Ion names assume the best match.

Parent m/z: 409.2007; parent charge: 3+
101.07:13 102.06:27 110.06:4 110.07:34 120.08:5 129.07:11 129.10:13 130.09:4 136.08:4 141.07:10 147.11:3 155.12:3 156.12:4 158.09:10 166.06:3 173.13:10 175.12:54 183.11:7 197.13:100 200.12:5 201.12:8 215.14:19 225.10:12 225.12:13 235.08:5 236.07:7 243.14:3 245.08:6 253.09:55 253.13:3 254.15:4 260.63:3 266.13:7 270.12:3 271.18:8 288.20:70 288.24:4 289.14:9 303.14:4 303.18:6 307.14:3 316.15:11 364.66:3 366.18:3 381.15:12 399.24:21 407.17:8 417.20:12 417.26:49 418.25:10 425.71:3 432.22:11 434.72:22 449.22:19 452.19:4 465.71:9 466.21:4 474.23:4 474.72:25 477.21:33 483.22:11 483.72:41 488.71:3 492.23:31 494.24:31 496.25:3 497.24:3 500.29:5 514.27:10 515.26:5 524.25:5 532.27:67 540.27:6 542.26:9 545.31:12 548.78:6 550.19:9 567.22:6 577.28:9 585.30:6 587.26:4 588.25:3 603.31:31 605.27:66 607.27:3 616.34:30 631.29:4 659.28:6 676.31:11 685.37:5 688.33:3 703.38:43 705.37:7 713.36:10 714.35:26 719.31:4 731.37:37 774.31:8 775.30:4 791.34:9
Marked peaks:
  101.07 imm. Q
  102.06 a1
  110.07 imm. H
  158.09 y1-17
  175.12 y1
  200.12 y3-18(2+)
  215.14 a2
  225.12 b2-18
  243.14 b2
  245.08 int DE
  253.09 int DH
  266.13 int HQ
  271.18 y2-17
  288.20 y2
  303.14 b5-18(2+)
  366.18 int LDH
  381.15 int DHQ
  399.24 y3-18
  425.71 y7-18(2+)
  434.72 y7(2+)
  452.19 int DHQA
  477.21 b4-18
  483.22 y8-18(2+)
  483.72 y8-17(2+)
  492.23 y8(2+)
  494.24 int LDHQ
  514.27 y4-18
  532.27 y4
  540.27 y9-17(2+)
  548.78 y9(2+)
  585.30 y5-18
  603.31 y5
  605.27 b5-18
  676.31 b6-18
  713.36 y6-18
  714.35 y6-17
  731.37 y6
  791.34 b7-18
Suggested sequence: ELDHQADELR
Confidence: 99%
Formula: C50H80N16O20; Theoretical neutral mass: 1224.5735 Da; Error: +5.5 ppm; Intensity explained: 58%; Backbone bonds with an ion: 8 of 9; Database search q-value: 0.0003; Protein: Methyl-accepting chemotaxis protein (C3Y92_00965, A0A4P6HHR0); Position in protein: 154-163; Residues whose order the peaks leave open: D7-E8

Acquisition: The digestion used trypsin. Mass spectrometer: Orbitrap Exploris 480. Fragmentation method: HCD.